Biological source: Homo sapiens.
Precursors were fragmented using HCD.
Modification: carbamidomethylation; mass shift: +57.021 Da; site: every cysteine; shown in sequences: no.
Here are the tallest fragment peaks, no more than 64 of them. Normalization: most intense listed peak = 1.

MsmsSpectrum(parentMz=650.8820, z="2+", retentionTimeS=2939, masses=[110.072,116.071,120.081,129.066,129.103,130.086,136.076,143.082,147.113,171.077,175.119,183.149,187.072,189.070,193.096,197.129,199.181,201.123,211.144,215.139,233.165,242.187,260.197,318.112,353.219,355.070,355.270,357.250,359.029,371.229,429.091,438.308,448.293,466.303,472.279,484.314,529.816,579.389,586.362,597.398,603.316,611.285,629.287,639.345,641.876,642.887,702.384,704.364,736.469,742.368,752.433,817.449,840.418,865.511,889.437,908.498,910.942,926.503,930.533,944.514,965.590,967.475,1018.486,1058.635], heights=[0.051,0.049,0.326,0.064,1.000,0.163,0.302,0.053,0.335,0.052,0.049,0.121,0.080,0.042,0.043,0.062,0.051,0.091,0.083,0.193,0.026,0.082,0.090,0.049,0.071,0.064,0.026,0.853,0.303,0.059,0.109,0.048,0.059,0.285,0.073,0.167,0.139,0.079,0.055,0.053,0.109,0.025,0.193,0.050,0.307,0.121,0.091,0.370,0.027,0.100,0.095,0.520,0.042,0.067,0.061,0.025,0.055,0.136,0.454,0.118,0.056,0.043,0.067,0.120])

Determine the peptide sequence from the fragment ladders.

The precursor at m/z 650.8820 with charge 2+ has a neutral mass of 1299.749 Da.

Here is the y series, read from the C-terminus and starting from water plus a proton (19.018):
y1 147.113: +128.095 = K
y2 260.197: +113.084 = L/I
y3 357.250: +97.053 = P
y4 472.279: +115.029 = D
y5 603.316: +131.037 = M
y6 704.364: +101.048 = T
y7 817.449: +113.085 = L/I
y8 930.533: +113.084 = L/I
y9 1058.635: +128.102 = K
What remains between the final y ion and the whole peptide (MH+)? 242.12 = a gap that could be E + L/I, or K + N

b series, N-terminal residue first, counted from a proton (1.007):
b? 371.229: +370.222 = a gap (residues unknown)
b? 484.314: +113.085 = L/I
b? 597.398: +113.084 = L/I
b? 944.514: +347.116 = a gap (residues unknown)
Remainder from the last b ion to MH+ minus water: 338.23 = a gap (residues unknown)

Combined: <242.12>KLLTMDPLK. These steps give only the mass of each gap. Mass does not tell L from I, so L stands for either.

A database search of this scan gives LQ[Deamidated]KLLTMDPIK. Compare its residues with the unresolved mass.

242.12: LQ[Deamidated], 242.127 by calculation
The peptide's calculated mass is 1299.747 Da.

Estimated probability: 0.85
Could also be: Q[Deamidated]LKLLTMDPIK (0.15)
Peak assignments, taking the likeliest candidate: 129.103 = y1-H2O | 130.086 = y1-NH3 | 147.113 = y1 | 183.149 = internal PI-CO | 211.144 = internal PI | 215.139 = a2 | 242.187 = y2-H2O | 260.197 = y2 | 353.219 = b3-H2O | 355.270 = internal KLL | 357.250 = y3 | 371.229 = b3 | 466.303 = b4-H2O | 472.279 = y4 | 484.314 = b4 | 529.816 = y9(2+) | 579.389 = b5-H2O | 597.398 = b5 | 603.316 = y5 | 641.876 = p-H2O(2+) | 704.364 = y6 | 817.449 = y7 | 926.503 = b8-H2O | 930.533 = y8 | 944.514 = b8 | 1058.635 = y9